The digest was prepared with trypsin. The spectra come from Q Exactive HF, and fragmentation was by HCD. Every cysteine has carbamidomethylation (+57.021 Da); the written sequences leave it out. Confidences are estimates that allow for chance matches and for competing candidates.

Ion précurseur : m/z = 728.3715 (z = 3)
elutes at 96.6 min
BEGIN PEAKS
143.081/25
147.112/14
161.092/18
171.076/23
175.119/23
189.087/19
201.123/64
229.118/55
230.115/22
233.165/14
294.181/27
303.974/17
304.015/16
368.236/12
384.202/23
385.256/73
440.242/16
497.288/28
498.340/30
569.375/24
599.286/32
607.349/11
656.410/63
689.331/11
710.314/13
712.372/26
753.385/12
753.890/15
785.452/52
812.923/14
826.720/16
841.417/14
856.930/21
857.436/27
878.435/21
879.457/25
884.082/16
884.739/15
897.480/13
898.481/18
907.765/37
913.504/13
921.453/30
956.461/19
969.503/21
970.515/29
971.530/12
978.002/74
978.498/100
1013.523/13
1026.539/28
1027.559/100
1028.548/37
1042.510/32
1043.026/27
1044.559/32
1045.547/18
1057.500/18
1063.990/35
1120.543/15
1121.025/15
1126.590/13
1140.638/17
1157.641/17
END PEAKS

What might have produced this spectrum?
- VELESRLEGLTDEINFYR [0.99]

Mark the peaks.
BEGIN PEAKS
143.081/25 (none)
147.112/14 (none)
161.092/18 (none)
171.076/23 (none)
175.119/23 (y(1))
189.087/19 (none)
201.123/64 (a(2))
229.118/55 (b(2))
230.115/22 (none)
233.165/14 (none)
294.181/27 (none)
303.974/17 (none)
304.015/16 (none)
368.236/12 (none)
384.202/23 (none)
385.256/73 (none)
440.242/16 (none)
497.288/28 (none)
498.340/30 (none)
569.375/24 (none)
599.286/32 (y(4))
607.349/11 (none)
656.410/63 (none)
689.331/11 (none)
710.314/13 (none)
712.372/26 (y(5))
753.385/12 (none)
753.890/15 (none)
785.452/52 (none)
812.923/14 (none)
826.720/16 (none)
841.417/14 (y(6))
856.930/21 (y(14)^2)
857.436/27 (y(14)^2 iso1)
878.435/21 (none)
879.457/25 (none)
884.082/16 (none)
884.739/15 (none)
897.480/13 (none)
898.481/18 (none)
907.765/37 (none)
913.504/13 (none)
921.453/30 (y(15)^2)
956.461/19 (y(7))
969.503/21 (y(16)-17^2)
970.515/29 (none)
971.530/12 (none)
978.002/74 (y(16)^2)
978.498/100 (y(16)^2 iso1)
1013.523/13 (b(9))
1026.539/28 (none)
1027.559/100 (none)
1028.548/37 (none)
1042.510/32 (y(17)^2)
1043.026/27 (none)
1044.559/32 (none)
1045.547/18 (none)
1057.500/18 (y(8))
1063.990/35 (none)
1120.543/15 (none)
1121.025/15 (none)
1126.590/13 (b(10))
1140.638/17 (none)
1157.641/17 (none)
END PEAKS

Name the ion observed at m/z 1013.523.
Peak m/z 1013.523 -> b(9): the first 9 residues (VELESRLEG), charge 1+.

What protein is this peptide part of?
Keratin, type II cytoskeletal 8 (KRT8, P05786), residues 215 to 232 (shared; other genes: 2).

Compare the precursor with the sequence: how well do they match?
By calculation the m/z is 728.3708, which means an error of +0.9 ppm.

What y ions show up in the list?
y1, y4, y5, y6, y7, y8, y14, y15, y16 and y17.